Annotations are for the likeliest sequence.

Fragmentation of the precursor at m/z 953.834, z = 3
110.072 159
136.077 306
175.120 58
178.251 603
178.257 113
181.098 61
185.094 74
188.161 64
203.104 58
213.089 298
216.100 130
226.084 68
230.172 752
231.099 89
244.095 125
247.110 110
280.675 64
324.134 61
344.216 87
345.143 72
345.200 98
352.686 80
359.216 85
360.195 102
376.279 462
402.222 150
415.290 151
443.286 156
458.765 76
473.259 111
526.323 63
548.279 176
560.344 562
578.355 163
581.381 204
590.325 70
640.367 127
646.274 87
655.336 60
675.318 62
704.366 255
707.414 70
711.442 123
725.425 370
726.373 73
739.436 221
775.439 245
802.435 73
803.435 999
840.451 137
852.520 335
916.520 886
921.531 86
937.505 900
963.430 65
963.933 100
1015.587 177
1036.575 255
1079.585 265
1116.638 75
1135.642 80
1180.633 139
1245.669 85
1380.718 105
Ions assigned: 803.435 -> b6+; 937.505 -> y5+; 916.520 -> b7+; 230.172 -> cleaved tag; 560.344 -> y2-H2O+; 376.279 -> y1+; 725.425 -> y3+; 852.520 -> b7-CH4SO+; 136.077 -> immonium Y; 213.089 -> int PD; 1079.585 -> b8+; 704.366 -> b5+; 1036.575 -> y6+; 775.439 -> a6+; 739.436 -> b6-CH4SO+; 1015.587 -> b8-CH4SO+; 578.355 -> y2+; 443.286 -> b2+; 415.290 -> a2+; 1180.633 -> b9+; 840.451 -> y4+; 216.100 -> int TN; 640.367 -> b5-CH4SO+; 244.095 -> int NE; 1380.718 -> b11+; 231.099 -> int TE; 344.216 -> b1+; 1135.642 -> y7+; 1116.638 -> b9-CH4SO+; 185.094 -> int PD-CO; 345.143 -> int TNE; 590.325 -> b3+; 707.414 -> y3-H2O+; 226.084 -> int NE-H2O; 526.323 -> b3-CH4SO+; 203.104 -> int TE-CO
Ranking: {"(+229.16)-NVM(+15.99)GGVLYTEATNEVVPDFW(+15.99)K(+229.16)": "90%"}
Share of listed intensity explained: 75%; Bonds covered: 16 of 20; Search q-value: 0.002; Source protein: Electron-transferring-flavoprotein dehydrogenase (Dhaf_2774, B8FX79); Location: 42-62; Observed mass: 2858.480 Da; Residues whose order the peaks leave open: E10-A11, T12-E14

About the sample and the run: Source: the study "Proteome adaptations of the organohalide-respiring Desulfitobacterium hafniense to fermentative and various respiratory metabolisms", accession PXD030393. Biological source: Desulfitobacterium hafniense DCB-2. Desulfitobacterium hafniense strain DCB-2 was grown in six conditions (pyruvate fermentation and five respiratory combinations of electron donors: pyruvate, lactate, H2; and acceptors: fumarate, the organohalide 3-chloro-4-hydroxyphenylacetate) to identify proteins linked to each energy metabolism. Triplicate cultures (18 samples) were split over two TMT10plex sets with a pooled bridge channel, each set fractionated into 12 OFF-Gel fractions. Proteins were cut into peptides with trypsin. Setup: Orbitrap Fusion Lumos, HCD.